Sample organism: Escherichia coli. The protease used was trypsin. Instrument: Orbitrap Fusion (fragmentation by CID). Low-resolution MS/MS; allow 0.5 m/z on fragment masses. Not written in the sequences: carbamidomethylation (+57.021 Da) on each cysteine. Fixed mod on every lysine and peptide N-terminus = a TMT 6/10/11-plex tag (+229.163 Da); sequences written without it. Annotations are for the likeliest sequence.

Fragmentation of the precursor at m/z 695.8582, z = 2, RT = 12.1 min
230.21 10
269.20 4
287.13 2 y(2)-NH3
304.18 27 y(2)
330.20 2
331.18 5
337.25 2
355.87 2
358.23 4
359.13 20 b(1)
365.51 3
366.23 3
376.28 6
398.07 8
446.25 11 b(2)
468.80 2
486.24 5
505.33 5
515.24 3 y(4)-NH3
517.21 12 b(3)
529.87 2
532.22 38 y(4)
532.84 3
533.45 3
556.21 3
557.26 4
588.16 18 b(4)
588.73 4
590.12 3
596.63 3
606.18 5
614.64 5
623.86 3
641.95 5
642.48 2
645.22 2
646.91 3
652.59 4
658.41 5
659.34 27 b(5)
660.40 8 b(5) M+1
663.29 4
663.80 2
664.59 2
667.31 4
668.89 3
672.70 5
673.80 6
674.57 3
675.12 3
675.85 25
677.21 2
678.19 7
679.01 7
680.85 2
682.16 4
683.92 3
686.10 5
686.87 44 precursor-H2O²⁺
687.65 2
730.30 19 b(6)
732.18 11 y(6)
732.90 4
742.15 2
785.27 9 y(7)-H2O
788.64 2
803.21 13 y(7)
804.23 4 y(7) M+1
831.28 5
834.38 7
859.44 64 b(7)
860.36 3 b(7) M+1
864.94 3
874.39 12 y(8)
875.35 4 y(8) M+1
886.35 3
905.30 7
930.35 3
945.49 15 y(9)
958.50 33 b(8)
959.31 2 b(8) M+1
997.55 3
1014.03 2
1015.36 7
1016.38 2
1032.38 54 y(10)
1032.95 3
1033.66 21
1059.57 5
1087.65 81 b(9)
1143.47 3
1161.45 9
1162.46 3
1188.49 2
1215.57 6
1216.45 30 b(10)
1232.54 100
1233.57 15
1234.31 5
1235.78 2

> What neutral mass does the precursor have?
1389.702 Da [(m/z − 1.00728) × 2].

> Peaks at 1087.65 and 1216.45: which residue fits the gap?
It works out to 128.80, which fits glutamate (E) (residue mass 129.04).

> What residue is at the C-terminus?
Arginine, R.

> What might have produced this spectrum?
ESAAAAEVEER
P(correct): 99%
Other candidates: none

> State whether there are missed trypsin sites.
None present.

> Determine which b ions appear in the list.
b1, b2, b3, b4, b5, b6, b7, b8, b9 and b10.

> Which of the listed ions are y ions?
y2, y4, y6, y7, y8, y9 and y10.

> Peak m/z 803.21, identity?
The ion y(7) gives the peak at m/z 803.21; it corresponds to the last 7 residues (AAEVEER), charge 1+.